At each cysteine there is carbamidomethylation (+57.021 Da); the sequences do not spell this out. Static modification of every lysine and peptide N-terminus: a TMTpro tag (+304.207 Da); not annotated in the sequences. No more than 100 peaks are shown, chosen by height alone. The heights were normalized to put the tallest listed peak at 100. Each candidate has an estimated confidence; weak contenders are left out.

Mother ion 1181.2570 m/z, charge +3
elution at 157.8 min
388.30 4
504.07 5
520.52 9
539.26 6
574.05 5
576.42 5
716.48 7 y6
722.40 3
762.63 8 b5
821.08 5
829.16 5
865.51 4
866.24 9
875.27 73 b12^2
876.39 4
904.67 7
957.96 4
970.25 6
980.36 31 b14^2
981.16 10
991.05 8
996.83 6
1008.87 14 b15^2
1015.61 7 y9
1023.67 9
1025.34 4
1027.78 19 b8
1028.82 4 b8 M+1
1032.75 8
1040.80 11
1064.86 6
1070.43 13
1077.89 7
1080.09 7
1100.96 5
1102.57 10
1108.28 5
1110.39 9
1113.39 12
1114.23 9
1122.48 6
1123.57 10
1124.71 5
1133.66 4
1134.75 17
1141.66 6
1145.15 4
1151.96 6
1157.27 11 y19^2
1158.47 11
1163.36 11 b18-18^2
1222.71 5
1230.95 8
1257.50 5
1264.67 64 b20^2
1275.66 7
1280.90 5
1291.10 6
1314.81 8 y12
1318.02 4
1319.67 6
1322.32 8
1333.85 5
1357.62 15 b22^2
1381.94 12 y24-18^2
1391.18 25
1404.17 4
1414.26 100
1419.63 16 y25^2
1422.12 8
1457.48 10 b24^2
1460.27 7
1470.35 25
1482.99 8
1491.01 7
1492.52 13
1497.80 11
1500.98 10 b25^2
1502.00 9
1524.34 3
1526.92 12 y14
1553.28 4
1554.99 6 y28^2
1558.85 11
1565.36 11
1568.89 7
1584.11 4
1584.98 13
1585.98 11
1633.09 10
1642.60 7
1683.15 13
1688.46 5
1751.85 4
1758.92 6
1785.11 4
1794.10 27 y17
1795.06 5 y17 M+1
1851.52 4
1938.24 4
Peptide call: EGITGPPADSSKPIGPDDAIDALSSDFTC
Chance of being right: 0.99
Formula: C140[13C]14H243N33[15N]4O55S
Calculated monoisotopic mass: 3540.7427 Da
Precursor mass error: +1.8 ppm
Bonds covered: 14 of 28
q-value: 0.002
Source protein: Calpastatin (CAST, P20810)
Residues: 213-241
Protein's organism: Homo sapiens
Measured neutral mass: 3540.749 Da
Residues the ladder does not order: G2-T4, P6-A8, D9-S10, S11-K12, P13-I14, P16-D17, D18-I20, D21-A22, D26-C29

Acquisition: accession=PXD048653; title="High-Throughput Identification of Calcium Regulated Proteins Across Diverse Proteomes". The sample was sourced from Homo sapiens. Experimental condition: strain: HEK293T; material: cell lysate, soluble fraction after heating; treatment: thermal gradient 42-62 °C (PISA). Digest: trypsin. Recorded with CID fragmentation (instrument: Orbitrap Eclipse). The fragment scans are low resolution (about ±0.5 m/z).